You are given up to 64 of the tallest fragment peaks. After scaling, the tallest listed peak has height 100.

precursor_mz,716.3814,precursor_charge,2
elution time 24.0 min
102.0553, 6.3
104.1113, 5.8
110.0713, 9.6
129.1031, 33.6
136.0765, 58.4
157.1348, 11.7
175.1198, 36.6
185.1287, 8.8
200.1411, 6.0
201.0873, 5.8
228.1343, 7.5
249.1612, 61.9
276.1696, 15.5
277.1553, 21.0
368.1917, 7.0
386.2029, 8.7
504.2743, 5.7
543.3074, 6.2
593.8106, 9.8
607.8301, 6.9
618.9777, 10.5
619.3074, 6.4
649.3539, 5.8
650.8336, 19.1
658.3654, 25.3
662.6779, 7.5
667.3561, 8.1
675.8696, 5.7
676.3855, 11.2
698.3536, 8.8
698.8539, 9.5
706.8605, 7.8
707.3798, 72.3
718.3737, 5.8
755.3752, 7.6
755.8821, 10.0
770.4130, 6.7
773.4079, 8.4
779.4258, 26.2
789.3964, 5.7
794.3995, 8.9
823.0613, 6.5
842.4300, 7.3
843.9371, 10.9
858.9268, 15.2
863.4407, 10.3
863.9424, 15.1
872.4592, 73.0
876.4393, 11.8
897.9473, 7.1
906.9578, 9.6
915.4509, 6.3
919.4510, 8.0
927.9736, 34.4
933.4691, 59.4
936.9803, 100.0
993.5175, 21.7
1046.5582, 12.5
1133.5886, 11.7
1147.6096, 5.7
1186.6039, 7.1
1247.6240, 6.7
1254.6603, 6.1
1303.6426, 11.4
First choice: ALNSLGGTVDIDTR, 99%
Mods: none
Precursor error: +8.2 ppm
Share of listed intensity explained: 28%
Bond coverage: 10 of 13
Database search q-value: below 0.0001
Protein match: Chemotaxis protein CheA (DEACI_0275, A0A8S0VYF8)
Protein's organism: Acididesulfobacillus acetoxydans
Peak labels: 175.1198 y1, 276.1696 y2, 504.2743 y4, 619.3074 y5, 718.3737 y6, 876.4393 y8, 933.4691 y9, 1046.5582 y10, 1133.5886 y11, 1247.6240 y12, 185.1287 b2, 386.2029 b4, 915.4509 y9-H2O, 368.1917 b4-H2O, 157.1348 a2, 707.3798 p-H2O 2+, 228.1343 int(LGG)

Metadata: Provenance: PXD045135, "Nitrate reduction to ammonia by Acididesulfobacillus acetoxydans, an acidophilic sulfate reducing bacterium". Organism(s): Acididesulfobacillus acetoxydans. Recorded for this sample: strain: DSM 29876; material: cells; medium: anoxic basal medium with glycerol and yeast extract; time: mid-exponential phase; treatment: nitrate as electron acceptor (20 mM nitrate). The proteins were cleaved with trypsin. Instrument used: Orbitrap Exploris 480. Fragmentation used: HCD.